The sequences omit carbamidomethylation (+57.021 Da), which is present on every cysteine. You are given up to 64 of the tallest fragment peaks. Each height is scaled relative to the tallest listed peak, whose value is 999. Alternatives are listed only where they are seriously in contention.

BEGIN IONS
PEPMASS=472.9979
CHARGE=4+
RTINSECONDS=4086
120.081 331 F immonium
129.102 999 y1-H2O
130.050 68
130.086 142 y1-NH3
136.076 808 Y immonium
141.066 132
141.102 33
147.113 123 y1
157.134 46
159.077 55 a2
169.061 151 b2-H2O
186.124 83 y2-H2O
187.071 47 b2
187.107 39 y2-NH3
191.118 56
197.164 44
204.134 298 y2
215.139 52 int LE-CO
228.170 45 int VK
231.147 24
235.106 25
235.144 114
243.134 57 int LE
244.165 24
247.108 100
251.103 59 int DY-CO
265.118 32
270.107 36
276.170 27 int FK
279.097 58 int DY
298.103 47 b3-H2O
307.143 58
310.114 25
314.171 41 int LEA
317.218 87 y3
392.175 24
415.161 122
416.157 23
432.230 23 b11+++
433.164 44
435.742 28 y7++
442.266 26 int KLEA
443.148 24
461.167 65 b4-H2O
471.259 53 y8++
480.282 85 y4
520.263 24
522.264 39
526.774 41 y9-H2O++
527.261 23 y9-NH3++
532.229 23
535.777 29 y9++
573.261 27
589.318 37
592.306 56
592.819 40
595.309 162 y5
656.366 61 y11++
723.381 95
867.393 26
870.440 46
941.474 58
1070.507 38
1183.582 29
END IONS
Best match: EGEYVKLEAFKDYLGK
Est. probability: 99%
Modified residues: none; Precursor mass error: +0.4 ppm; Explained intensity: 72%; Backbone bonds with an ion: 10 of 15; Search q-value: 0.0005; Order taken from the database: E1-G2, E3-V5, K6-L7, F10-K11

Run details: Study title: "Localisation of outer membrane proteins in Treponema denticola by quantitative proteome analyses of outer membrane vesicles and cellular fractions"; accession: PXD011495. The sample was obtained from Treponema denticola ATCC 35405. Sample details: strain: ATCC 35405. Protein digestion was performed with trypsin. Note that the instrument was Q Exactive.